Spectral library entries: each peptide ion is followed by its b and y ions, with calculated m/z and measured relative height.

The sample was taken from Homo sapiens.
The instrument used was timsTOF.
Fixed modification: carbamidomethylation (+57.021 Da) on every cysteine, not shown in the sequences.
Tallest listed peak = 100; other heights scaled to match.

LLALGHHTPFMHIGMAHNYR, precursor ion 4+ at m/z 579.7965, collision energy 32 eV
961.4672|100 (y8), 481.2373|59 (y8 2+), 678.3557|57 (b12 2+), 424.6952|56 (y7 2+), 549.7667|54 (y9 2+)
688.8212|40 (y11 2+), 737.3475|40 (y12 2+), 1098.5261|33 (y9), 660.3212|25 (y5), 848.3832|18 (y7)
589.2841|6 (y4)

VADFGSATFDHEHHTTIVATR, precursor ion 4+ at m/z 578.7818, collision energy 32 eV
868.4291|100 (y15 2+), 559.3562|60 (y5), 911.9452|58 (y16 2+), 782.3868|51 (y13 2+), 940.4559|51 (y17 2+)
446.2722|50 (y4), 761.4516|48 (y7), 898.5105|45 (y8), 1035.5695|43 (y9), 651.3391|39 (y11 2+)
175.1190|38 (y1), 832.9106|38 (y14 2+), 1013.9901|34 (y18 2+), 660.4039|32 (y6), 1277.5433|26 (b12)
1164.6119|23 (y10), 1069.5005|19 (b20 2+)

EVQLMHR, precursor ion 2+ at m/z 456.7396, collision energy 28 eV
443.2184|100 (y3), 684.3610|97 (y5), 738.3604|78 (b6), 556.3024|42 (y4), 312.1779|39 (y2)
783.4294|19 (y6)

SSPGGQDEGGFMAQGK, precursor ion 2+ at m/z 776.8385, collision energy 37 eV
795.3818|100 (y8), 534.2704|89 (y5), 1281.5529|80 (y13), 758.2952|71 (b8), 738.3604|70 (y7)
1039.4513|66 (y10)

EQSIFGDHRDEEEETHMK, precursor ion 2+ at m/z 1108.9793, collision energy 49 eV
777.3414|100 (b7), 1032.4303|96 (y8), 1612.6656|62 (y13), 1185.5283|51 (b10), 645.3025|27 (y5)

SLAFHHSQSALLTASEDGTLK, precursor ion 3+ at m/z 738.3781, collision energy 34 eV
590.2989|100 (b11 2+), 749.3676|92 (y7), 498.2383|59 (b9 2+), 533.7569|57 (b10 2+), 1007.0054|53 (y19 2+)
533.2930|52 (y5), 897.9527|52 (y17 2+), 820.4047|50 (y8), 418.2660|49 (y4), 646.8409|49 (b12 2+)
921.4524|49 (y9), 898.4341|48 (b17 2+), 1066.5065|48 (b10), 272.1605|47 (b3), 697.3647|47 (b13 2+)
662.3356|46 (y6), 971.4869|39 (y18 2+), 1179.5906|39 (b11), 1147.6205|29 (y11), 908.4373|26 (b8)
693.3467|26 (b6), 361.2445|24 (y3), 1657.8391|17 (y16), 1034.5364|11 (y10), 556.2878|5 (b5)
995.4694|5 (b9)

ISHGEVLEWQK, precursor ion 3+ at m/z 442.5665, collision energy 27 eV
524.2463|100 (b5), 590.2933|58 (y4), 395.2037|46 (b4), 623.3148|41 (b6), 461.2507|31 (y3)
988.5098|23 (y8), 338.1823|22 (b3), 563.2880|21 (y9 2+), 275.1714|18 (y2), 606.8040|17 (y10 2+)
703.3774|15 (y5), 736.3988|12 (b7), 802.4457|12 (y6), 931.4883|6 (y7), 865.4414|3 (b8)

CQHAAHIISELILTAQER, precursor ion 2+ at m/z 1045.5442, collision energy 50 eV
568.2296|100 (b5), 426.1554|51 (b3), 497.1925|43 (b4), 503.2572|43 (y4), 1385.7998|40 (y12)
1159.6317|37 (y10), 1018.4887|31 (b9), 604.3049|29 (y5), 818.3726|19 (b7), 931.4567|7 (b8)

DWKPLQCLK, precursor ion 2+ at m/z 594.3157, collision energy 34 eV
758.4229|100 (y6), 260.1969|33 (y2), 420.2275|30 (y3), 548.2861|26 (y4), 302.1135|24 (b2)
661.3702|19 (y5), 527.2612|16 (b4), 886.5179|16 (y7), 768.4039|13 (b6), 430.2085|8 (b3)

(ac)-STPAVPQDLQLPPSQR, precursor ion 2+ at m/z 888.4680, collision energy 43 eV
487.2623|100 (y4), 697.3992|92 (y6), 584.3151|87 (y5), 1192.6208|84 (b11), 498.2558|75 (b5)
595.3086|70 (b6), 938.5418|61 (y8), 825.4577|51 (y7), 328.1503|49 (b3), 1278.6801|29 (y11)
1053.5687|26 (y9), 399.1874|17 (b4), 1473.7584|13 (b14)

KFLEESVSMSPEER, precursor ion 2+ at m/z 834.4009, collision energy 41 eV
530.2569|100 (y4), 835.3615|95 (y7), 934.4299|92 (y8), 1021.4619|79 (y9), 1539.6996|70 (y13)
617.2889|68 (y5), 833.4404|60 (b7), 647.3399|56 (b5), 1364.6403|40 (b12), 518.2973|34 (b4)
748.3294|30 (y6), 920.4724|25 (b8), 1150.5045|21 (y10), 1279.5471|18 (y11)

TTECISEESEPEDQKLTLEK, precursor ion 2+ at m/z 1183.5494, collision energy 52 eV
950.3771|100 (b8), 731.4662|95 (y6), 276.1554|91 (y2), 1200.6471|75 (y10), 490.2871|70 (y4)
1103.5942|69 (y9), 605.2599|53 (b5), 821.3345|14 (b7)